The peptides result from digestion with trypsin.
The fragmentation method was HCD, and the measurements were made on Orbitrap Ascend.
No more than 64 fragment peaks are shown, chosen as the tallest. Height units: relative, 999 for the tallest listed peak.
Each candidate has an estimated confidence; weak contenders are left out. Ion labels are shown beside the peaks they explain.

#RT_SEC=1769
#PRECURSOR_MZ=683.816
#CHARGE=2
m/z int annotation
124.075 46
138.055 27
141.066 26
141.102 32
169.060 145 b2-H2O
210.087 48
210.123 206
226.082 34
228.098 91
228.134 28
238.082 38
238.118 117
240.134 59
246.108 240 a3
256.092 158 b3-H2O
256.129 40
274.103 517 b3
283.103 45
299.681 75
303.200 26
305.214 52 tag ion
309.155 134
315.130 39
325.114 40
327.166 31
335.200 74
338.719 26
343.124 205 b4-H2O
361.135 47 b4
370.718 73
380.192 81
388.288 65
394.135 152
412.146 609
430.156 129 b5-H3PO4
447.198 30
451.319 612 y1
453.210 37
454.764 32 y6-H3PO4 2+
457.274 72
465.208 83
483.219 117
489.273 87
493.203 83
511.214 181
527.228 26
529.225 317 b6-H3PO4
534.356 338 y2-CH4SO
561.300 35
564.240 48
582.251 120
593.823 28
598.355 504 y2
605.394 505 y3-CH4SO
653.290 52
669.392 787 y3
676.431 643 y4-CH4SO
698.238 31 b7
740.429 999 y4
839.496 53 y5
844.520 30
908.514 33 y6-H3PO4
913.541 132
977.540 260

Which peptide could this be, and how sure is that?
(ac)-SGSSS(ph)VAAM(ox)K(tmtpro), probability 0.98

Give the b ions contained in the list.
b3, b4 and b7.

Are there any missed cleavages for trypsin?
There are none.

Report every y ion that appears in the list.
y1, y2, y3, y4 and y5.

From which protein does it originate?
Guanine nucleotide-binding protein G(I)/G(S)/G(O) subunit gamma-5 (GNG5, P63218), residues 2 to 11.